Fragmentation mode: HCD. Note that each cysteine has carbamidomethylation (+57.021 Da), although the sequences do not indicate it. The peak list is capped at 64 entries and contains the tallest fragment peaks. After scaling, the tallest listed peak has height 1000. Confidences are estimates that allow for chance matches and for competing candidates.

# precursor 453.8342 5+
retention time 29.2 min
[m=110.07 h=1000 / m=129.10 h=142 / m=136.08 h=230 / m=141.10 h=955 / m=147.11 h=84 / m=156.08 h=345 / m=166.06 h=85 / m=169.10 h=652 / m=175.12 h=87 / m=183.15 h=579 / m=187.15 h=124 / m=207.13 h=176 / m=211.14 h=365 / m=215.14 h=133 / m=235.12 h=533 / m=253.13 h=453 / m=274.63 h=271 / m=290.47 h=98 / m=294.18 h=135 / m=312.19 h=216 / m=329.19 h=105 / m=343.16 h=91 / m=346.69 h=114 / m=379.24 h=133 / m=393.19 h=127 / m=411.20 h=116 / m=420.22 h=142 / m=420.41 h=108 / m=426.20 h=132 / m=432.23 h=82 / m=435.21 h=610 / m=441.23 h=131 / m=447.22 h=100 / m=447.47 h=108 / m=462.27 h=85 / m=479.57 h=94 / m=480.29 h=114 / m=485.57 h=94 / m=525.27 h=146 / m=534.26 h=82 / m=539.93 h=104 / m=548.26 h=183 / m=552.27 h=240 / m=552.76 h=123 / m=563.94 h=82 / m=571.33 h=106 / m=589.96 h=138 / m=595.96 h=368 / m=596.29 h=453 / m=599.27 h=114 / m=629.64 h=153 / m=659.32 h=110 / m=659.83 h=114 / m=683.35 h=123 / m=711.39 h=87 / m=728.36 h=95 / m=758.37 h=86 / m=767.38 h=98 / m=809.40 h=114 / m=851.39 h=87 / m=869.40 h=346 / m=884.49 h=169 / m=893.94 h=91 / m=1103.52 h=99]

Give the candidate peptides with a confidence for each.
PAPLTPAYHTLPHPSHHGTPH
Conf.: very strong

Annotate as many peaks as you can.
imm(H)	110.07
imm(Y)	136.08
a2+	141.10
y1+	156.08
b2+	169.10
int PL-CO	183.15
int LT-CO	187.15
int PL	211.14
int LT	215.14
y2-H2O+	235.12
y2+	253.13
y5++	274.63
y8+++	290.47
int PLT-H2O	294.18
int PLT	312.19
y6++	343.16
b4+	379.24
y4-H2O+	393.19
y4+	411.20
y19^5	420.22
y19^5 isotope	420.41
y8-H2O++	426.20
y8++	435.21
b5-H2O+	462.27
b5+	480.29
y13+++	485.57
b10++	525.27
y14+++	539.93
y5+	548.26
y10++	552.27
y16+++	595.96
y16+++ isotope	596.29
y17+++	629.64
y12++	659.32
int PAYHTL	683.35
y14++	809.40
y8-H2O+	851.39
y8+	869.40
y10+	1103.52